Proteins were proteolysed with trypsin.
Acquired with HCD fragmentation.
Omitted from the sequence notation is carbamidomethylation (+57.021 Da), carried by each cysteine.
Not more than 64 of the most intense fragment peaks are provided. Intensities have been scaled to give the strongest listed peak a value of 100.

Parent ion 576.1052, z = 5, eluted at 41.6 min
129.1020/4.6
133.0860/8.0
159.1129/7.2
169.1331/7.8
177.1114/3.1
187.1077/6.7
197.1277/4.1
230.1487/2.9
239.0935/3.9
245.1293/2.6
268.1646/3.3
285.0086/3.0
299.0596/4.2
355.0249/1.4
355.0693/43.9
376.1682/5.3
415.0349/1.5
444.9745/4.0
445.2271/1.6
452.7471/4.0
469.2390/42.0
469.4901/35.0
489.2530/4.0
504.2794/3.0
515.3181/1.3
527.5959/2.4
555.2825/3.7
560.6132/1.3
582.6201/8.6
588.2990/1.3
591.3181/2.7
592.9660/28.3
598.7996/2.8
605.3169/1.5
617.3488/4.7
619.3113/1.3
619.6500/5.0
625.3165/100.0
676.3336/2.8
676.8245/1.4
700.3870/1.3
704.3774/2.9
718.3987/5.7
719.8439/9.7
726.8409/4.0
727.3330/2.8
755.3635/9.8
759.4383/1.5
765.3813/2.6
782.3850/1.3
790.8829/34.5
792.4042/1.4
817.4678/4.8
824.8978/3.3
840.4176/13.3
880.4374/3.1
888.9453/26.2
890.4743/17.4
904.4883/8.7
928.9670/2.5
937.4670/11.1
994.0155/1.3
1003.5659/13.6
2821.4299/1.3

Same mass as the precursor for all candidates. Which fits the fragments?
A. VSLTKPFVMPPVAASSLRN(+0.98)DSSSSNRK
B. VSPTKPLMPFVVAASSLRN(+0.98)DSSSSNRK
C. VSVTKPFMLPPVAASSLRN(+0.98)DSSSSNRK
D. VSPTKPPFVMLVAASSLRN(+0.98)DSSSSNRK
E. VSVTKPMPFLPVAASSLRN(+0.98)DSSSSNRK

Choose C, VSVTKPFMLPPVAASSLRN(+0.98)DSSSSNRK. Number of matched b and y ions: 16 for A, 11 for B, 20 for C, 11 for D and 14 for E.

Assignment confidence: 99%
Interpreted peaks:
- 625.3165: y(18)+++
- 790.8829: y(15)++
- 592.9660: y(17)+++
- 888.9453: y(17)++
- 890.4743: b(8)+
- 1003.5659: b(9)+
- 840.4176: y(16)++
- 937.4670: y(18)++
- 755.3635: y(14)++
- 719.8439: y(13)++
- 169.1331: internal PV-CO
- 159.1129: a(2)+
- 187.1077: b(2)+
- 376.1682: internal PFM
- 129.1020: y(1)-H2O+
- 197.1277: internal PV
- 489.2530: internal PFML
- 268.1646: b(3)-H2O+
- 880.4374: y(17)-NH3++
- 504.2794: y(4)+
- 230.1487: internal TK
- 676.3336: y(12)++
- 591.3181: y(5)+
- 765.3813: y(7)+
- 245.1293: internal PF
- 928.9670: y(18)-NH3++
- 527.5959: y(15)+++
- 759.4383: b(7)+
- 515.3181: b(5)+
- 994.0155: y(19)++
- 560.6132: y(16)+++